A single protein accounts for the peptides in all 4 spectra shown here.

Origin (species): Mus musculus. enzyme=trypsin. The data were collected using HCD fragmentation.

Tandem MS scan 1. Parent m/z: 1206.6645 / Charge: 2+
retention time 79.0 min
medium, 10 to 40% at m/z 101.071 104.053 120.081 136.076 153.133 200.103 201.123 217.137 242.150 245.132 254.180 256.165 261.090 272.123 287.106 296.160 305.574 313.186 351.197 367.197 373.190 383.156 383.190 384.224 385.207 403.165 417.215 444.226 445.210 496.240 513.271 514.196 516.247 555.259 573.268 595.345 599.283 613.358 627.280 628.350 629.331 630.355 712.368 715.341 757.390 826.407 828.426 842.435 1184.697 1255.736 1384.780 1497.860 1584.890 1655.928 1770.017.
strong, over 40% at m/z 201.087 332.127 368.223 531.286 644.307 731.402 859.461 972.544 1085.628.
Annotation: 153.133 y1; 254.180 y2; 368.223 y3; 531.286 y4; 630.355 y5; 731.402 y6; 859.461 y7; 972.544 y8; 1085.628 y9; 1184.697 y10; 1255.736 y11; 1384.780 y12; 1497.860 y13; 1584.890 y14; 1655.928 y15; 201.087 b2; 332.127 b3; 445.210 b4; 573.268 b5; 644.307 b6; 757.390 b7; 828.426 b8; 351.197 y3-NH3; 513.271 y4-H2O; 842.435 y7-NH3; 555.259 b5-H2O; 627.280 b6-NH3; 417.215 a4; 200.103 int QA; 201.123 int SL; 217.137 int ML-CO; 242.150 int LQ; 245.132 int ML; 256.165 int ALA; 261.090 int EM; 313.186 int LQA; 373.190 int MLQ; 384.224 int QALA; 444.226 int MLQA; 101.071 Imm-Q; 104.053 Imm-M; 136.076 Imm-Y
Candidates: {"AEMLQALASLEAVLLQTVYNTK(+6)": "secure"}

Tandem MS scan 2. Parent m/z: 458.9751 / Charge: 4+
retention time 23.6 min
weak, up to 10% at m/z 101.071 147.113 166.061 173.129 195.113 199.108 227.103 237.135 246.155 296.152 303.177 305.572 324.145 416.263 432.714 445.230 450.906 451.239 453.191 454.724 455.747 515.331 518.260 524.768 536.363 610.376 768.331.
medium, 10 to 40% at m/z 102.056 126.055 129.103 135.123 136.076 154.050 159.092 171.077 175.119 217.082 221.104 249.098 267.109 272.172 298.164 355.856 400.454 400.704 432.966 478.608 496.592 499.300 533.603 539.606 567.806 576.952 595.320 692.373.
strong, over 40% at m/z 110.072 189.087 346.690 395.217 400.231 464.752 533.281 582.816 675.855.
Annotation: 175.119 y1; 303.177 y2; 499.300 y4; 400.231 y7 2+; 464.752 y8 2+; 533.281 y9 2+; 355.856 y9 3+; 582.816 y10 2+; 675.855 y11 2+; 450.906 y11 3+; 496.592 y12 3+; 539.606 y13 3+; 217.082 b2; 768.331 b6; 455.747 y8-H2O 2+; 524.768 y9-NH3 2+; 189.087 a2; 454.724 p-NH3 4+; 237.135 int VH; 249.098 int EH-H2O; 267.109 int EH; 296.152 int HW-CO; 324.145 int HW; 453.191 int EHW; 101.071 Imm-Q; 102.056 Imm-E; 110.072 Imm-H; 159.092 Imm-W; 451.239 y11 3+ iso1
Candidates: {"SEEHWVHESGRPVQR": "secure"}

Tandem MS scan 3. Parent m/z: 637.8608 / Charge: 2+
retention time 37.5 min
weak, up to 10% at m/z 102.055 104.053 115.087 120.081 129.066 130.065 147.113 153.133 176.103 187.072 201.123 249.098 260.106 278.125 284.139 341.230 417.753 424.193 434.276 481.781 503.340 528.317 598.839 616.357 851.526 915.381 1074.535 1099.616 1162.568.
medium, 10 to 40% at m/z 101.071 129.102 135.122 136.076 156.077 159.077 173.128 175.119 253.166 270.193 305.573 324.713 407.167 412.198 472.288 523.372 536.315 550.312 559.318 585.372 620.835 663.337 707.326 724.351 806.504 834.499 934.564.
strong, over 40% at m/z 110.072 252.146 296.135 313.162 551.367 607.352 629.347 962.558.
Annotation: 176.103 y1; 313.162 y2; 724.351 y5; 270.193 b2; 341.230 b3; 551.367 b5; 324.713 b6 2+; 834.499 b7; 417.753 b7 2+; 962.558 b8; 481.781 b8 2+; 1099.616 b9; 550.312 b9 2+; 159.077 y1-NH3; 296.135 y2-NH3; 424.193 y3-NH3; 707.326 y5-NH3; 253.166 b2-NH3; 523.372 a5; 806.504 a7; 934.564 a8; 629.347 p-NH3 2+; 284.139 int PW; 412.198 int PWQ; 101.071 Imm-Q; 110.072 Imm-H
Candidates: {"LRAPLPWQHR(cit)": "probable"}

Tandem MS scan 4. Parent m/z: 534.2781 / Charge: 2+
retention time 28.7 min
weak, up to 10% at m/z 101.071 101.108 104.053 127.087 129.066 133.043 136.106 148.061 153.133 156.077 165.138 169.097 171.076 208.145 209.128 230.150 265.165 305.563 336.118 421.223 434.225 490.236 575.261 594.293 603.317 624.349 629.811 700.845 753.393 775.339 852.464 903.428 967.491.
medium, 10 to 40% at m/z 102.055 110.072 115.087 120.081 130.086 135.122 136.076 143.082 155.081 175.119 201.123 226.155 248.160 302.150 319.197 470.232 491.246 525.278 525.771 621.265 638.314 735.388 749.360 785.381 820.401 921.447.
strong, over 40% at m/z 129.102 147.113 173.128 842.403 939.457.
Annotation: 147.113 y1; 248.160 y2; 319.197 y3; 434.225 y4; 491.246 y5; 638.314 y6; 785.381 y7; 842.403 y8; 939.457 y9; 470.232 y9 2+; 226.155 b2; 749.360 b7; 820.401 b8; 921.447 b9; 129.102 y1-H2O; 130.086 y1-NH3; 230.150 y2-H2O; 208.145 b2-H2O; 209.128 b2-NH3; 265.165 b3-H2O; 903.428 b9-H2O; 101.108 a1; 525.278 p-H2O 2+; 525.771 p-NH3 2+; 127.087 int PG-CO; 155.081 int PG; 302.150 int PGF; 621.265 int PGFFGD; 120.081 Imm-F
Candidates: {"KPGFFGDATK": "secure"}

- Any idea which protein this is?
  Basement membrane-specific heparan sulfate proteoglycan core protein (Hspg2, Q05793).